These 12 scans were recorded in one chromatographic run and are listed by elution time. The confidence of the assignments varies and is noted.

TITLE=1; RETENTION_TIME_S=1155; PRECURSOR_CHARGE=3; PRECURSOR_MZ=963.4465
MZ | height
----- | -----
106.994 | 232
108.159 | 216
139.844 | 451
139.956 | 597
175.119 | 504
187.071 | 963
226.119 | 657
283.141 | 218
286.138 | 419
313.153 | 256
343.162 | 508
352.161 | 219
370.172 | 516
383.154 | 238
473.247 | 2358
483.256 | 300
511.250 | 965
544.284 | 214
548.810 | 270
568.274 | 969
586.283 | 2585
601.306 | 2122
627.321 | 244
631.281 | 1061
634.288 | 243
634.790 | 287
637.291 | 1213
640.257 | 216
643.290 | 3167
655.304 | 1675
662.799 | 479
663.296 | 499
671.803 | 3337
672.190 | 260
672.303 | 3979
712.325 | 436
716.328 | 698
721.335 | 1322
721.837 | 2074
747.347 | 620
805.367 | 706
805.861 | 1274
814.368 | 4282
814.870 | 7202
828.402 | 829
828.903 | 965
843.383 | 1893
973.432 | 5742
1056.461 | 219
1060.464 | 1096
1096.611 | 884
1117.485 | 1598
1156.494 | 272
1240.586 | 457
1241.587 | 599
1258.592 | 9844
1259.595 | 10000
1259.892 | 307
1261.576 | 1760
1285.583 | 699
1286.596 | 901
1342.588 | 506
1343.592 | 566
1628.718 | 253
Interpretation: unassigned

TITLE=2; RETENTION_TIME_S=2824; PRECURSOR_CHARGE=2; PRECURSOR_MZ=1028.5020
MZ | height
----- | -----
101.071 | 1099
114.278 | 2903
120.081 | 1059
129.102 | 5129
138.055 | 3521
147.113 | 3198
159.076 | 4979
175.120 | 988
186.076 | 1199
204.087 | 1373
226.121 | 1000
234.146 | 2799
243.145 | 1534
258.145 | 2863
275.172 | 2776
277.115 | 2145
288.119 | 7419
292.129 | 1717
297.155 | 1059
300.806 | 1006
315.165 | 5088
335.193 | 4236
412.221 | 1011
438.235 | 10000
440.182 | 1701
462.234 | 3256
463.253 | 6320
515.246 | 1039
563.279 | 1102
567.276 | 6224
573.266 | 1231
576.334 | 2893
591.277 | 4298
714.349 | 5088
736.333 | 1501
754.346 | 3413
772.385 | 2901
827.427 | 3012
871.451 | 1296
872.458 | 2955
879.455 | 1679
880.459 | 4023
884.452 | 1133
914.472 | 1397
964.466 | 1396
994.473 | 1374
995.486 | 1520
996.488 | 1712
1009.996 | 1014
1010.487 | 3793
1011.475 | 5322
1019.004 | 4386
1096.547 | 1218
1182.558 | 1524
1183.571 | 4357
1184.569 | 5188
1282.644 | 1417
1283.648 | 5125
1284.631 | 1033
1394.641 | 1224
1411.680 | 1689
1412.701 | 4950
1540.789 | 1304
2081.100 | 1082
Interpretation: SAVGFEYQGKTEKHESQK with an M+3 precursor (probable)
Theoretical neutral mass: 2051.9912 Da; Cleavages seen: 8 of 17; Taxon: Homo sapiens
Peaks accounted for: y1 (147.113); y2 (275.172); b2 (159.076); b3 (258.145); b4 (315.165); b5 (462.234); b6 (591.277); b7 (754.346); y1-H2O (129.102); y11-NH3 (1282.644); b4-H2O (297.155); b6-H2O (573.266); b7-H2O (736.333); a6 (563.279); FEY internal (440.182); imm Q (101.071); imm F (120.081); y11-NH3+i (1283.648)

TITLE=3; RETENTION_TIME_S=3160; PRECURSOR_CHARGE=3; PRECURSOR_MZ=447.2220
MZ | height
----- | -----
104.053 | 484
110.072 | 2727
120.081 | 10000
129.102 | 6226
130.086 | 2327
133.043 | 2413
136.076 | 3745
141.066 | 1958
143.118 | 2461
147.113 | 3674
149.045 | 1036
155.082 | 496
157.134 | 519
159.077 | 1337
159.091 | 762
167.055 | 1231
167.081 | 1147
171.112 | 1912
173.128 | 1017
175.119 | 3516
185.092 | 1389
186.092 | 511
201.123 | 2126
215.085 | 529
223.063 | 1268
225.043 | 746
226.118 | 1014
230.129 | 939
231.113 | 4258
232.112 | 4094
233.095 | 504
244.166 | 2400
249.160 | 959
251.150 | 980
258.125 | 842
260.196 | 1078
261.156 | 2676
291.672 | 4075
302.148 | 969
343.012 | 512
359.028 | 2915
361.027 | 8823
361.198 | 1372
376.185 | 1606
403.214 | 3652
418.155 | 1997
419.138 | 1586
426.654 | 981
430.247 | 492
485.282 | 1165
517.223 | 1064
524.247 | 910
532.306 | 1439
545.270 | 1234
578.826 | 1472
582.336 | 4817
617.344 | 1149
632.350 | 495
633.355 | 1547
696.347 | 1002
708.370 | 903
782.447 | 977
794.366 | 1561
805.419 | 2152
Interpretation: QFC[+57.0215]VPGFKN[+0.9840]NK (probable); alternatively QFC[+57.0215]VPGFKNN[+0.9840]K (unlikely)
These differ only in where the modification sits.
Theoretical neutral mass: 1338.6391 Da; Mass error: +3.8 ppm; Cleavages seen: 5 of 10; Taxon: Homo sapiens
Peaks accounted for (first sequence): y1 (147.113); y2 (261.156); y3 (376.185); y6 (708.370); y7 (805.419); y7(2+) (403.214); y1-H2O (129.102); y1-NH3 (130.086); y9-NH3(2+) (524.247); b2-H2O (258.125); b3-H2O (418.155); b3-NH3 (419.138); b4-H2O (517.223); PGF internal (302.148); PGFK internal (430.247); PGFKN[+0.9840] internal (545.270); imm F (120.081); imm C(cam) (133.043)

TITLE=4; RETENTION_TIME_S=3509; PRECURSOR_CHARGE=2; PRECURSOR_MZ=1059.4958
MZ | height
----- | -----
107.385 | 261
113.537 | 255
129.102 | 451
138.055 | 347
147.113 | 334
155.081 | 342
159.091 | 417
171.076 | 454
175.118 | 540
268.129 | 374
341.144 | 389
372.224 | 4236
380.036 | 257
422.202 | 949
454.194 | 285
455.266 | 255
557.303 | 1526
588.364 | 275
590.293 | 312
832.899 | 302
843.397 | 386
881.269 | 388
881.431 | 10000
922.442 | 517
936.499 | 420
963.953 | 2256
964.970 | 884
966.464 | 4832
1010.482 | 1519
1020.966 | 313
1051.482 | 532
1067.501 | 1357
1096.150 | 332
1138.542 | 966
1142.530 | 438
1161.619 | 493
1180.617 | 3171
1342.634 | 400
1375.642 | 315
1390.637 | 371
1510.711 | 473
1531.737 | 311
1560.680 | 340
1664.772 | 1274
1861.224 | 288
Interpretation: GEP[+15.9949]GPPGPAGFAGPP[+15.9949]GADGQPGAK (likely); alternatively GEPGP[+15.9949]PGPAGFAGPP[+15.9949]GADGQPGAK (unlikely)
These differ only in where the modification sits.
Peaks accounted for (first sequence): y1 (147.113); y4 (372.224); y6 (557.303); y11 (1010.482); y12 (1067.501); y13 (1138.542); y15 (1342.634); y17 (1510.711); y19 (1664.772); y19(2+) (832.899); y20(2+) (881.431); y22(2+) (966.464); b5 (454.194); b12 (1051.482); b16 (1375.642); y1-H2O (129.102); GP internal (155.081); P[+15.9949]G internal (171.076); P[+15.9949]GP internal (268.129); P[+15.9949]GPPG internal (422.202)

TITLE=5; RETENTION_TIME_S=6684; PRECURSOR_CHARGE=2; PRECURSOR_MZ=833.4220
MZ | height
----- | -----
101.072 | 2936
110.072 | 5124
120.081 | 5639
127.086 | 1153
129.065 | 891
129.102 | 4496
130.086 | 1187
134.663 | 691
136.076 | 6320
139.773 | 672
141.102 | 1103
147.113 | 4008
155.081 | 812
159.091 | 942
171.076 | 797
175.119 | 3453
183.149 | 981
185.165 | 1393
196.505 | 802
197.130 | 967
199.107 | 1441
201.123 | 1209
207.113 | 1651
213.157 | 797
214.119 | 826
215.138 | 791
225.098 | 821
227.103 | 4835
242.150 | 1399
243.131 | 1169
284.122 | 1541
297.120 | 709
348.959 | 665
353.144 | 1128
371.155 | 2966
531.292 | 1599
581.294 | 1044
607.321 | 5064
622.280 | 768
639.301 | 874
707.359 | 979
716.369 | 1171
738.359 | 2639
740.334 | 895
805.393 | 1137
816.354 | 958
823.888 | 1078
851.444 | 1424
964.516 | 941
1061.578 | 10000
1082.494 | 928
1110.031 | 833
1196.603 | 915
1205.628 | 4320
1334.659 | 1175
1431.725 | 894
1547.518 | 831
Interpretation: YAPEGSPILMPAYTR (confident)
Theoretical neutral mass: 1664.8232 Da; Mass error: +3.7 ppm; Cleavages seen: 9 of 14; Taxon: Homo sapiens; Cleavage: one end was not made by the enzyme
Peaks accounted for: y1 (175.119); y5 (607.321); y6 (738.359); y7 (851.444); y8 (964.516); y9 (1061.578); y9(2+) (531.292); y11 (1205.628); y12 (1334.659); y13 (1431.725); y13(2+) (716.369); y13-H2O(2+) (707.359); a2 (207.113); PEG internal (284.122); PEGS internal (371.155); PEGSPI internal (581.294); imm Y (136.076)

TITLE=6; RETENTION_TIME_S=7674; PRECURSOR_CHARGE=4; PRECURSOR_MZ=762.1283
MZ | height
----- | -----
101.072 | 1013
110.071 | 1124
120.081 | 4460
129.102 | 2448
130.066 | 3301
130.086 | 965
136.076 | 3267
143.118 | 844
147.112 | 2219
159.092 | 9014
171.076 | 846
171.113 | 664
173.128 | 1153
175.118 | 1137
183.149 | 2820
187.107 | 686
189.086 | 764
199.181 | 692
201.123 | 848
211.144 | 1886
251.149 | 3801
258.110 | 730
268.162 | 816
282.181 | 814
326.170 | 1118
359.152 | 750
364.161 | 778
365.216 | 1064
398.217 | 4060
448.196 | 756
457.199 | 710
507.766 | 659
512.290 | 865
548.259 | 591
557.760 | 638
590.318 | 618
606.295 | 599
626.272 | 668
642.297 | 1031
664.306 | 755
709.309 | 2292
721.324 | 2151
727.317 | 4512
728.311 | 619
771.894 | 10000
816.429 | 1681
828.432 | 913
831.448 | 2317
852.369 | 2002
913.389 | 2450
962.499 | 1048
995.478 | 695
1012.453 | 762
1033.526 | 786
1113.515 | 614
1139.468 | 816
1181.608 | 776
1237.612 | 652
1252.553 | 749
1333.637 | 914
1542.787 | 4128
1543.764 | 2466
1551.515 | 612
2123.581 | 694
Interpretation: HLC[+57.0215]TNTWVTSTSIPIDTDEERPVMLK with an M+2 precursor (probable)
Theoretical neutral mass: 3042.4791 Da; Cleavages seen: 9 of 25; Taxon: Homo sapiens
Peaks accounted for: y1 (147.112); y13 (1542.787); y13(2+) (771.894); y14(2+) (828.432); b2 (251.149); b5 (626.272); b6 (727.317); b6(2+) (364.161); b7 (913.389); b7(2+) (457.199); b8 (1012.453); b9 (1113.515); y1-H2O (129.102); y1-NH3 (130.086); b6-H2O (709.309); b7-H2O(2+) (448.196); b9-H2O(2+) (548.259); b11-H2O(2+) (642.297); TS-H2O internal (171.076); VT-CO internal (173.128); IP-CO internal (183.149); TS internal (189.086); VT internal (201.123); IP internal (211.144); PID internal (326.170); imm H (110.071); imm W (159.092)

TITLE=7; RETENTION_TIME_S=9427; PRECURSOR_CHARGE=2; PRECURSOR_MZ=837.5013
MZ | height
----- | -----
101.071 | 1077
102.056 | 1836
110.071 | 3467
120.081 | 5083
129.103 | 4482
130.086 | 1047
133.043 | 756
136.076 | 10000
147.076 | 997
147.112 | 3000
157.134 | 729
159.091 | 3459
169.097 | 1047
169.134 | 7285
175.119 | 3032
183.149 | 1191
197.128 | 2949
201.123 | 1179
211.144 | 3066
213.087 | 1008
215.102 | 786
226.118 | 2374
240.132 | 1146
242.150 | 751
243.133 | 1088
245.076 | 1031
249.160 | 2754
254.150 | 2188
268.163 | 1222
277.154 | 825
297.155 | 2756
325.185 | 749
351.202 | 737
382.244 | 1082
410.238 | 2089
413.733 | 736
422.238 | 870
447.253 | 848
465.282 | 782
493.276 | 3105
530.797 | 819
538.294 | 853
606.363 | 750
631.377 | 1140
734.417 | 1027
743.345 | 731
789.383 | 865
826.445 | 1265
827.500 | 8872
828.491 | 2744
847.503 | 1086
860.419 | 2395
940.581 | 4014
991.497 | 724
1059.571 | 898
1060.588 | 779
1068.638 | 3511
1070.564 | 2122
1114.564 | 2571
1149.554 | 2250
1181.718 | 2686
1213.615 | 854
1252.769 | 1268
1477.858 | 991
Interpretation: PVGPAALQLPVALNSVK (confident)
Theoretical neutral mass: 1672.9876 Da; Mass error: +0.3 ppm; Cleavages seen: 11 of 16; Taxon: Homo sapiens
Peaks accounted for: y1 (147.112); y4 (447.253); y6 (631.377); y8 (827.500); y9 (940.581); y10 (1068.638); y11 (1181.718); y12 (1252.769); y15 (1477.858); b2 (197.128); b3 (254.150); b4 (351.202); b5 (422.238); b6 (493.276); b7 (606.363); b8 (734.417); b9 (847.503); y1-H2O (129.103); y1-NH3 (130.086); a2 (169.134); a6 (465.282); parent-H2O(2+) (828.491); GPA internal (226.118); PAA internal (240.132); PVA internal (268.163); GPAA internal (297.155); VGPA internal (325.185); imm Q (101.071)

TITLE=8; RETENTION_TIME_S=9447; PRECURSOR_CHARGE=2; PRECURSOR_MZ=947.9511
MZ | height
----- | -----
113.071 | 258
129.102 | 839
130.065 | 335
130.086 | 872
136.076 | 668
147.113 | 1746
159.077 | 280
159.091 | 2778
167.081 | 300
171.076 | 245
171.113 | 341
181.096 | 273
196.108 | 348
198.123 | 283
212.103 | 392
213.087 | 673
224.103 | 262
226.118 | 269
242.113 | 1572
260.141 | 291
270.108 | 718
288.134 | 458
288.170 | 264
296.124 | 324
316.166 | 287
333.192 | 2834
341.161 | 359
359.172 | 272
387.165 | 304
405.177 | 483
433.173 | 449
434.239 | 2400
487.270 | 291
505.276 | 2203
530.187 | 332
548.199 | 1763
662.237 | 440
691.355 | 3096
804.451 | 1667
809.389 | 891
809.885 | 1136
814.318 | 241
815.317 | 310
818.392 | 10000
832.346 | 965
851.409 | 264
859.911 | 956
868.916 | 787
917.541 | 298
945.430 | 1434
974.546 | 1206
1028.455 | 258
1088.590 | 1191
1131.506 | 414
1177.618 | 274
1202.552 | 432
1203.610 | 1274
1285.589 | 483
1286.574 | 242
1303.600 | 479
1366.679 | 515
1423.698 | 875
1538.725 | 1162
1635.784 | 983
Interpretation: ASTPN[+0.9840]GYDNGIIWATWK (confident)
Theoretical neutral mass: 1893.8897 Da; Mass error: -1.1 ppm; Cleavages seen: 13 of 16; Taxon: Homo sapiens
Peaks accounted for: y1 (147.113); y2 (333.192); y3 (434.239); y4 (505.276); y5 (691.355); y8 (974.546); y9 (1088.590); y10 (1203.610); y11 (1366.679); y12 (1423.698); y13 (1538.725); y14 (1635.784); y14(2+) (818.392); y15(2+) (868.916); b2 (159.077); y1-H2O (129.102); y1-NH3 (130.086); y2-NH3 (316.166); y4-H2O (487.270); y14-H2O(2+) (809.389); y14-NH3(2+) (809.885); y15-H2O(2+) (859.911); b3-H2O (242.113); GI internal (171.113); PN[+0.9840] internal (213.087); TW-CO internal (260.141); PN[+0.9840]G internal (270.108); TW internal (288.134); WAT-H2O internal (341.161); WAT internal (359.172); PN[+0.9840]GY internal (433.173); PN[+0.9840]GYD internal (548.199); PN[+0.9840]GYDN internal (662.237); imm Y (136.076); imm W (159.091)

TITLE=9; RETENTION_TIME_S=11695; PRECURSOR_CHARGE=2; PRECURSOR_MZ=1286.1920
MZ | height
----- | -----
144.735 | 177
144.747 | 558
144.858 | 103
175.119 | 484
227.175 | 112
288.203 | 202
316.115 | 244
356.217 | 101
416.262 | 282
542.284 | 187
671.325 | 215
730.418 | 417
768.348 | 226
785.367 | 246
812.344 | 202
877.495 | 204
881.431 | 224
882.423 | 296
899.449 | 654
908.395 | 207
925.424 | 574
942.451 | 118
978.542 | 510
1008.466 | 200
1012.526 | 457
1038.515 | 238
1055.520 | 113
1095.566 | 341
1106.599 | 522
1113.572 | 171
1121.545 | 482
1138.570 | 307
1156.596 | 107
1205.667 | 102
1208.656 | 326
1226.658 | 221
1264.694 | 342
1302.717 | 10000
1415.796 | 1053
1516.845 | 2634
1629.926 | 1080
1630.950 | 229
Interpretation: LLEGEENR[+0.9840]ITIPVQTFSNLQIR (probable)
Theoretical neutral mass: 2570.3704 Da; Mass error: -0.4 ppm; Cleavages seen: 17 of 21; Taxon: Homo sapiens
Peaks accounted for: y1 (175.119); y2 (288.203); y3 (416.262); y6 (730.418); y7 (877.495); y8 (978.542); y9 (1106.599); y10 (1205.667); y11 (1302.717); y12 (1415.796); y13 (1516.845); y14 (1629.926); b2 (227.175); b3 (356.217); b5 (542.284); b6 (671.325); b7 (785.367); b8 (942.451); b9 (1055.520); b10 (1156.596); b7-NH3 (768.348); b8-NH3 (925.424); b9-NH3 (1038.515); b10-H2O (1138.570); EGE internal (316.115)

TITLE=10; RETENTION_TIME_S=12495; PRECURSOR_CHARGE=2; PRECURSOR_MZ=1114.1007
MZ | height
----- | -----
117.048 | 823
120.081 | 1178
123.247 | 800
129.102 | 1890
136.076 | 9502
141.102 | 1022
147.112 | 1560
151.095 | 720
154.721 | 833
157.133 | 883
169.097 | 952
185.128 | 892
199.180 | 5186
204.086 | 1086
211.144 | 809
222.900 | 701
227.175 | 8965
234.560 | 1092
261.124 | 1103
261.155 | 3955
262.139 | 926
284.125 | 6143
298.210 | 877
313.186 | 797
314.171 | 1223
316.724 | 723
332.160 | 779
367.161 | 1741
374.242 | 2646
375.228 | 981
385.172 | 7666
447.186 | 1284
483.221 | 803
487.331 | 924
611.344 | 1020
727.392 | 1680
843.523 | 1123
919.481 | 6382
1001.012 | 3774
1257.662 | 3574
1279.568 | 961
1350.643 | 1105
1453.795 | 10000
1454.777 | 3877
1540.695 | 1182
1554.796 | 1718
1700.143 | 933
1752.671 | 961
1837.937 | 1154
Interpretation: LLYPADTPVGN[+0.9840]DQLLEILNK (possible); alternatively LLYPADTPVGNDQ[+0.9840]LLEILNK (unlikely)
These differ only in where the modification sits.
Peaks accounted for (first sequence): y1 (147.112); y2 (261.155); y3 (374.242); y4 (487.331); y11 (1257.662); y13 (1453.795); y13(2+) (727.392); y17 (1837.937); y17(2+) (919.481); y18(2+) (1001.012); b2 (227.175); y1-H2O (129.102); a2 (199.180); PA-CO internal (141.102); PA internal (169.097); YP internal (261.124); PAD internal (284.125); YPA internal (332.160); PADT internal (385.172); YPAD internal (447.186); imm Y (136.076)

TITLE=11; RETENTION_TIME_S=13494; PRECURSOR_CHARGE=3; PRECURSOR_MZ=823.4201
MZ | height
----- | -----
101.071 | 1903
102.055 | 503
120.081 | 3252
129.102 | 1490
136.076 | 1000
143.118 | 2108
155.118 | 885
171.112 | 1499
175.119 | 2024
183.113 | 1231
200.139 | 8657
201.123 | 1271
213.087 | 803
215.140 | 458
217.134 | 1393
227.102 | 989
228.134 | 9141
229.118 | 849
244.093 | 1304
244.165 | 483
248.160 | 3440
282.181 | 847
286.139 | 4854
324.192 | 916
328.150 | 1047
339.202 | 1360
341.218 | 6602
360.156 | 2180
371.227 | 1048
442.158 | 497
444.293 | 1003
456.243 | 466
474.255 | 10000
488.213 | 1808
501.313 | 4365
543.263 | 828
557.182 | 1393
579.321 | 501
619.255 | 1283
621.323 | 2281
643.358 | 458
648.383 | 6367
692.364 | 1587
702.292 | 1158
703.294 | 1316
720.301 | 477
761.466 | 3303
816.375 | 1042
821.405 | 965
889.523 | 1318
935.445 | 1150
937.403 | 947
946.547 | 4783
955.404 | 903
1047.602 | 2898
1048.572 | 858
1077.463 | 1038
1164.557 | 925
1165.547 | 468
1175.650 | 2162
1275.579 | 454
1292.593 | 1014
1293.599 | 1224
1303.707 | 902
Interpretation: GLDLN[+0.9840]GGPDDPLQQTGQLFGGLVR (probable)
Theoretical neutral mass: 2467.2343 Da; Mass error: +1.7 ppm; Cleavages seen: 13 of 23; Taxon: Homo sapiens
Peaks accounted for: y1 (175.119); y4 (444.293); y5 (501.313); y6 (648.383); y7 (761.466); y8 (889.523); y9 (946.547); y10 (1047.602); y11 (1175.650); y12 (1303.707); b2 (171.112); b3 (286.139); b10 (955.404); b12 (1165.547); b13 (1293.599); y11-H2O(2+) (579.321); y12-H2O(2+) (643.358); b10-H2O (937.403); b13-H2O (1275.579); a2 (143.118); GGL internal (228.134); PLQ internal (339.202); imm Q (101.071); imm F (120.081)

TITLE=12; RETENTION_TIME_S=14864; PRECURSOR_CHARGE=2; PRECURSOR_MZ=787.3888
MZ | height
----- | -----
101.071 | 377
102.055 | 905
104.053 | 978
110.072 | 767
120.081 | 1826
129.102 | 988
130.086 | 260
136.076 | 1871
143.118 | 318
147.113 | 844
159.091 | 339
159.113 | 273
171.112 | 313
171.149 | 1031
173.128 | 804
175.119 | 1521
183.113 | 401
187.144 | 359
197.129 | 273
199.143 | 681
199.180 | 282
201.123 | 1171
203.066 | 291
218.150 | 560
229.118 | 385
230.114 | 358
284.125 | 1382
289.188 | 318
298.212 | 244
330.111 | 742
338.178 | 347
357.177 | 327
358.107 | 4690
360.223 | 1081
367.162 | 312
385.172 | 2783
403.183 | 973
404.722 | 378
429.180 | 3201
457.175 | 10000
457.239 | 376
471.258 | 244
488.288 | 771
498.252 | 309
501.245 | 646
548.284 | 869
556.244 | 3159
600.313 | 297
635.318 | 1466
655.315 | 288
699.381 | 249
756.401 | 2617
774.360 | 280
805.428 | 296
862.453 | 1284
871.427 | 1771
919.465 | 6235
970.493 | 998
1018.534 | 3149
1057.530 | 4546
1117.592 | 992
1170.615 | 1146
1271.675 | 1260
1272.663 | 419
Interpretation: C[+39.9949]DVVVVGGGISGMAAAK (likely)
Peaks accounted for: y1 (147.113); y2 (218.150); y3 (289.188); y4 (360.223); y6 (548.284); y7 (635.318); y9 (805.428); y10 (862.453); y11 (919.465); y12 (1018.534); y13 (1117.592); b3 (358.107); b4 (457.175); b5 (556.244); b6 (655.315); y1-H2O (129.102); y1-NH3 (130.086); y2-NH3 (201.123); a3 (330.111); a4 (429.180); GI-CO internal (143.118); GI internal (171.112); VV-CO internal (171.149); VV internal (199.143); VVV internal (298.212); imm M (104.053)

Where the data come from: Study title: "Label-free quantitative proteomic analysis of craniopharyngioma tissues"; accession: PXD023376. Sample origin: Homo sapiens. Digestion of the proteins employed trypsin. Acquisition: HCD on Q Exactive Plus.